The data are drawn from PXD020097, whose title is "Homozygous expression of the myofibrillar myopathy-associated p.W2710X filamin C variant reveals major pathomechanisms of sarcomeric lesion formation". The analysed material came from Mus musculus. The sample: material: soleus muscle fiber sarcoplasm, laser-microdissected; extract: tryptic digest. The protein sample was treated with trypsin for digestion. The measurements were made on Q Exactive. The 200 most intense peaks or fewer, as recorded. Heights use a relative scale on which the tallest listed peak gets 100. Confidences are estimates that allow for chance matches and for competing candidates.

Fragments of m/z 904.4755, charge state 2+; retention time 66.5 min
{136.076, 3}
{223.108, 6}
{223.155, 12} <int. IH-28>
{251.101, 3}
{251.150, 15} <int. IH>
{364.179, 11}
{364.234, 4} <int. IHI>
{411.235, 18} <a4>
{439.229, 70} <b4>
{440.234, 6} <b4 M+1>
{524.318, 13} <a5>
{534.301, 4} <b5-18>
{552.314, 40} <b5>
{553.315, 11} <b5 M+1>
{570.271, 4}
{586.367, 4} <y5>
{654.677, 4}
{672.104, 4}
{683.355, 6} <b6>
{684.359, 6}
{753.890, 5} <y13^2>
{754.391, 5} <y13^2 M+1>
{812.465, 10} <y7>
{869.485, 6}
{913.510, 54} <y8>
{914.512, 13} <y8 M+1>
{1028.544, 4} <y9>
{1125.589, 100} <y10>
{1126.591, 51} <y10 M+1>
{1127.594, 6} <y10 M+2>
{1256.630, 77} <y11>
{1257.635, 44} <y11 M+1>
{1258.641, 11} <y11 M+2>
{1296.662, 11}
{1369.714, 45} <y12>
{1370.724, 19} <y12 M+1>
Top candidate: TSIHIMPDTPEINLAR - 0.99
Error: +3.7 ppm; Bonds covered: 8 of 15; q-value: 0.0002; Source protein: Nebulin (Neb, A0A571BF58); Location: 4671-4686; Taxon: Mus musculus; Order not shown by the fragments: T1-I3, P10-E11, I12-R16